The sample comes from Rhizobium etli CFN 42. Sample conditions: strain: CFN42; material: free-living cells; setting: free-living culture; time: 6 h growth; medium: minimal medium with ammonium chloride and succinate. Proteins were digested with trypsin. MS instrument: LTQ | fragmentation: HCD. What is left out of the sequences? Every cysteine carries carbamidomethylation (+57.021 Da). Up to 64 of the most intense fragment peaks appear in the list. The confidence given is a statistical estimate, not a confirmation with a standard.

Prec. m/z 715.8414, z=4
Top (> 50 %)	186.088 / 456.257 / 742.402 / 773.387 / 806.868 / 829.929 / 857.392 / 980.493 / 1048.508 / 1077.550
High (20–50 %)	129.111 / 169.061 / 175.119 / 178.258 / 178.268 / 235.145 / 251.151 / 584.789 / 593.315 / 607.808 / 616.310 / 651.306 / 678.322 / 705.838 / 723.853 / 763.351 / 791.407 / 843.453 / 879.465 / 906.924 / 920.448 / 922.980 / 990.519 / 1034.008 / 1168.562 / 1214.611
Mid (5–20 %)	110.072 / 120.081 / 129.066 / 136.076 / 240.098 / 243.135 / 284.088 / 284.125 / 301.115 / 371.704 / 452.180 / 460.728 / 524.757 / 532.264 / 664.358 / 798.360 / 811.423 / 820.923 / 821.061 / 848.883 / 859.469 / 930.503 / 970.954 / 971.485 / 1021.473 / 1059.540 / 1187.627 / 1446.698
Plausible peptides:
1) IHPDGTGLEQVTSDNQGNWFAHPSPR: high, 99%
Precursor mass error: +1.4 ppm
Share of listed intensity explained: 40%
Protein match: Periplasmic component of the Tol biopolymer transport system (RHE_CH02370, Q2K7N6)
Protein positions: 182-207
Measured neutral mass: 2859.336 Da
Peak labels:
175.119 → y1
456.257 → y4
593.315 → y5
664.358 → y6
811.423 → y7
1168.562 → y10
584.789 → y10^2
705.838 → y12^2
763.351 → y13^2
806.868 → y14^2
857.392 → y15^2
906.924 → y16^2
970.954 → y17^2
251.151 → b2
678.322 → b7
791.407 → b8
920.448 → b9
460.728 → b9^2
1048.508 → b10
524.757 → b10^2
798.360 → y14-NH3^2
848.883 → y15-NH3^2
243.135 → int(LE)
110.072 → imm H
120.081 → imm F
Probably co-isolated: GQDSVIVTMHSFTPIYHGR, charge 3, m/z 715.69; its peaks: b2 186.088, b3 301.115, y4 532.264, y6 742.402, y7 843.453, y8 990.519, y9 1077.550, y10 1214.611, y12 1446.698